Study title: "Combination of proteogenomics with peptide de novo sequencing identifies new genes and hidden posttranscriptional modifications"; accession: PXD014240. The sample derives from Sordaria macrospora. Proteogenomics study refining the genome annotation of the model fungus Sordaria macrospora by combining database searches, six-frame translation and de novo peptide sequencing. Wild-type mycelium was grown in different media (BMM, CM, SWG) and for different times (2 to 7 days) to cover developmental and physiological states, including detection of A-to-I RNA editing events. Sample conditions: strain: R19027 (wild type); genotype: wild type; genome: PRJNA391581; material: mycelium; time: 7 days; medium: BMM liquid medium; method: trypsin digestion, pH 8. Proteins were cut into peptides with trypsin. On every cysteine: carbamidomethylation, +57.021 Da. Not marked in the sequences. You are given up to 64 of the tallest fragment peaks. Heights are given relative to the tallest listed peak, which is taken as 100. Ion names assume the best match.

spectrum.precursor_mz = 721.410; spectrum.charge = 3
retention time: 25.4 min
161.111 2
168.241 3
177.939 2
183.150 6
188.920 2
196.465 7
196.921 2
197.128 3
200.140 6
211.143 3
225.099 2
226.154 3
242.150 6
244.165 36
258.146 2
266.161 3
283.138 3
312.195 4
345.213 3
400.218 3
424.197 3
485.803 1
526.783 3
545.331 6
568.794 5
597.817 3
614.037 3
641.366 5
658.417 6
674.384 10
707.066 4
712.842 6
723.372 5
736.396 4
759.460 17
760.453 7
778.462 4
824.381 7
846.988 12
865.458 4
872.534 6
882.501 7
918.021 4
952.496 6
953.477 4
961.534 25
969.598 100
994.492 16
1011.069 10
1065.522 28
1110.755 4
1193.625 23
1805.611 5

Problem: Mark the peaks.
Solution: 244.165: y_2+ +PK, 345.213: y_3+ +T, 545.331: y_5+ +IS, 658.417: y_6+ +I, 759.460: y_7+ +T, 872.534: y_8+ +L, 969.598: y_9+ +P, 242.150: b_3+ +AAV, 400.218: b_5+ +SA, 865.458: b_9+, 994.492: b_10+ +E, 1065.522: b_11+ +A, 1193.625: b_12+ +K, 226.154: y_2-H2O+, 183.150: int. PL-CO, 200.140: int. AK, 211.143: int. PL, 258.146: int. KE, 266.161: int. HK

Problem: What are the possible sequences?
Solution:
#1 AAVSAAHKEEAKPLTIISTPK: high